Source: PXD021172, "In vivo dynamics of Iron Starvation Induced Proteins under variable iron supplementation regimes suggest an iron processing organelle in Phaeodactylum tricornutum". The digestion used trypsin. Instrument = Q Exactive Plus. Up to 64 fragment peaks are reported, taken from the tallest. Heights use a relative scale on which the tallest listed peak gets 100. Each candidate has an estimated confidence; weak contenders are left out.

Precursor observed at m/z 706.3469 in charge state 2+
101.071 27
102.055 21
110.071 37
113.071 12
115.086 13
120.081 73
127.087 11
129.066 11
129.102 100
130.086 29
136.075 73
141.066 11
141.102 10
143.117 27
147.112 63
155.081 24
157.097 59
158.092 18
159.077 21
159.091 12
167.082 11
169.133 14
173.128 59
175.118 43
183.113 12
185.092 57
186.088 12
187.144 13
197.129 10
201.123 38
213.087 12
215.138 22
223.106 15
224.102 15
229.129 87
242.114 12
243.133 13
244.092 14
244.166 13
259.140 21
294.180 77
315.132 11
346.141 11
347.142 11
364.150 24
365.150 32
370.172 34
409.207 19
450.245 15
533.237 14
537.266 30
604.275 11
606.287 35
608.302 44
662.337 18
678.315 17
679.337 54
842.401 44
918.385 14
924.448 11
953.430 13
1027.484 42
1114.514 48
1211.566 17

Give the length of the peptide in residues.
14 residues long.

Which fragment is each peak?
immonium Q	101.071
immonium F	120.081
internal AG	129.066
y1-H2O	129.102
y1-NH3	130.086
immonium Y	136.075
y1	147.112
internal SP-CO	157.097
internal GQ-CO	158.092
internal SP-H2O	167.082
a2	173.128
b2-H2O	183.113
internal SP	185.092
internal GQ	186.088
b2	201.123
internal PSG-H2O	224.102
internal PSG	242.114
internal GAD	244.092
y2	294.180
internal AGAD	315.132
internal PSGQ	370.172
y3	409.207
internal PSGQY	533.237
y5	537.266
internal PSGQYA	604.275
y12++	606.287
y6	608.302
y7	679.337
y8	842.401
y9-NH3	953.430
y10	1027.484
y11	1114.514
y12	1211.566

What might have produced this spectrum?
ISPSGQYAAGADFK
Estimated probability: 99%
Not ruled out: n/a

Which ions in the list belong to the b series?
b2.

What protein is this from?
Uncharacterized protein (PHATRDRAFT_50228, B7GDD8), residues 868 to 881.

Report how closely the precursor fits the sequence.
Theoretical m/z = 706.3462, thus error = +0.9 ppm.